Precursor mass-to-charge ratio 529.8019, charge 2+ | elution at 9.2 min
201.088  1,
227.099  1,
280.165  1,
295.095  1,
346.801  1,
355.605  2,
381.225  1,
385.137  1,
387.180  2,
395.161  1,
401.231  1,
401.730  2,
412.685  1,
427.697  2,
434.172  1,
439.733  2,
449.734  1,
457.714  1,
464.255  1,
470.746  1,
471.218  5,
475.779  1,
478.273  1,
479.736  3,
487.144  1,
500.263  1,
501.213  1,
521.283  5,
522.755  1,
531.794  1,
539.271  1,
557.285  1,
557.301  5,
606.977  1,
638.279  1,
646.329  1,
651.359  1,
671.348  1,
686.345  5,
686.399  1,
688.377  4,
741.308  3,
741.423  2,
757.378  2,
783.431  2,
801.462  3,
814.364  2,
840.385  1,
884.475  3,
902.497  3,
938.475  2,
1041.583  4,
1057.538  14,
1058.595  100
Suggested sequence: KELEEVRR 90%
PTMs: none
Calculated mass: 1057.5880 Da
Precursor error: +1.2 ppm
Bond coverage: 4 of 7
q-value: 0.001
Observed mass: 1057.589 Da
Order not fixed by the main ion series: K1-E2, E5-R7
Fragment matches:
201.088  1 unassigned,
227.099  1 unassigned,
280.165  1 y4++,
295.095  1 unassigned,
346.801  1 unassigned,
355.605  2 unassigned,
381.225  1 unassigned,
385.137  1 unassigned,
387.180  2 unassigned,
395.161  1 unassigned,
401.231  1 y6++,
401.730  2 unassigned,
412.685  1 unassigned,
427.697  2 unassigned,
434.172  1 unassigned,
439.733  2 unassigned,
449.734  1 unassigned,
457.714  1 unassigned,
464.255  1 unassigned,
470.746  1 unassigned,
471.218  5 unassigned,
475.779  1 unassigned,
478.273  1 unassigned,
479.736  3 unassigned,
487.144  1 unassigned,
500.263  1 b4,
501.213  1 unassigned,
521.283  5 p-NH3++,
522.755  1 unassigned,
531.794  1 unassigned,
539.271  1 unassigned,
557.285  1 unassigned,
557.301  5 unassigned,
606.977  1 unassigned,
638.279  1 unassigned,
646.329  1 unassigned,
651.359  1 unassigned,
671.348  1 y5-NH3,
686.345  5 unassigned,
686.399  1 unassigned,
688.377  4 y5,
741.308  3 unassigned,
741.423  2 unassigned,
757.378  2 unassigned,
783.431  2 y6-H2O,
801.462  3 y6,
814.364  2 unassigned,
840.385  1 unassigned,
884.475  3 b7,
902.497  3 unassigned,
938.475  2 unassigned,
1041.583  4 unassigned,
1057.538  14 unassigned,
1058.595  100 p

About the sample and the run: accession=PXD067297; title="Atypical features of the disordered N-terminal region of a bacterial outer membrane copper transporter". This one is from Caulobacter vibrioides NA1000. Sample details: strain: NA1000; medium: PYE. The protease used was trypsin. The data come from timsTOF Pro.